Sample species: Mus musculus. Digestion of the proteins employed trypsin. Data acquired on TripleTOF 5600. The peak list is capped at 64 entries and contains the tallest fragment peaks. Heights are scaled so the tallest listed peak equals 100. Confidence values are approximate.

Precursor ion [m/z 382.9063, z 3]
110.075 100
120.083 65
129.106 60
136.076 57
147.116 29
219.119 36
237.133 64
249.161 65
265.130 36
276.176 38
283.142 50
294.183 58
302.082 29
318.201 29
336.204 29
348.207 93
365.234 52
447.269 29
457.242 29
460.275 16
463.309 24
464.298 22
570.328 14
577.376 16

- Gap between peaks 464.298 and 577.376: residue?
  The separation is 113.078, consistent with leucine or isoleucine (L/I) at residue mass 113.084.

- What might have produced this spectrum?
  KVHVILYFK [99%]

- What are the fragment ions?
  - y2+, 294.183
- y3+, 457.242
- y4+, 570.328
- y7++, 460.275
- b3+, 365.234
- b4+, 464.298
- b5+, 577.376
- b3-NH3+, 348.207
- b4-NH3+, 447.269
- VH internal, 237.133
- VHV internal, 336.204
- immonium F, 120.083
- immonium Y, 136.076

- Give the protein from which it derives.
  Calreticulin-3 (Calr3, Q9D9Q6), residues 143 to 151.

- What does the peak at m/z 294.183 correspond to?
  Assignment for m/z 294.183: y2+, i.e. the last 2 residues (FK), charge 1+.

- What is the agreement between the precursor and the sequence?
  Using the theoretical m/z of 382.9060, one obtains an error of +0.8 ppm.